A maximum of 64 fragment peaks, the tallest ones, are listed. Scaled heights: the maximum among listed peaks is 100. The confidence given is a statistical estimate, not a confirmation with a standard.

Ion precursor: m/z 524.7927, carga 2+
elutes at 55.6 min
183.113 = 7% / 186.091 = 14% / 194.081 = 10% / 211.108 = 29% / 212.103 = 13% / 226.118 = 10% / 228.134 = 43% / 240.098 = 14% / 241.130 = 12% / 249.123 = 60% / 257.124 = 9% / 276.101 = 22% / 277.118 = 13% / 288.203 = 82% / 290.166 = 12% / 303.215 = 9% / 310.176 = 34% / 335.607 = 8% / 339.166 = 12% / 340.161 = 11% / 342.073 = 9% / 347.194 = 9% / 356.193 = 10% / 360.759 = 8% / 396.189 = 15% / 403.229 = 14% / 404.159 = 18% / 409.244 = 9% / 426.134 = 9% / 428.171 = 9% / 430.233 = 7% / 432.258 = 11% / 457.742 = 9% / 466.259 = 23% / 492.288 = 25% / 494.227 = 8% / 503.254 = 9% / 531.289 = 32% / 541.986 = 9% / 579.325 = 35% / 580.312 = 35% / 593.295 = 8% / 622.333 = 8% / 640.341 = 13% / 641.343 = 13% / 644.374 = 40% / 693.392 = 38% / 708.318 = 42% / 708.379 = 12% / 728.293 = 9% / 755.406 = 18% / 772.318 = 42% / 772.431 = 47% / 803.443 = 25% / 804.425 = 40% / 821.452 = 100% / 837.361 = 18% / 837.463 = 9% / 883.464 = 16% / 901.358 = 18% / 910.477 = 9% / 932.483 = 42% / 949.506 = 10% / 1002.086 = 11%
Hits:
1. VQQINGVYK: confident, 99%
Bond coverage: 6 of 8
Protein's organism: Chlorobaculum tepidum
Neutral mass: 1047.571 Da
Assigned peaks: [(211.108, "b(2)-NH3"), (228.134, "b(2)"), (310.176, "y(2)"), (339.166, "b(3)-NH3"), (356.193, "b(3)"), (409.244, "y(3)"), (580.312, "y(5)"), (622.333, "b(6)-H2O"), (640.341, "b(6)"), (693.392, "y(6)"), (804.425, "y(7)-NH3"), (821.452, "y(7)"), (932.483, "y(8)-NH3"), (949.506, "y(8)")]
Likely co-fragmented peptide: M(+15.99)QQLQDLR, charge 2, m/z 524.27; its peaks: b(2) 276.101, y(2) 288.203, y(3) 403.229, b(3) 404.159, y(4) 531.289, y(5) 644.374, y(6) 772.431

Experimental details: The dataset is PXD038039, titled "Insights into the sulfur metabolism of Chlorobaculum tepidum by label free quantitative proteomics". Species: Chlorobaculum tepidum TLS. Digestion enzyme: trypsin. Precursors were fragmented using HCD.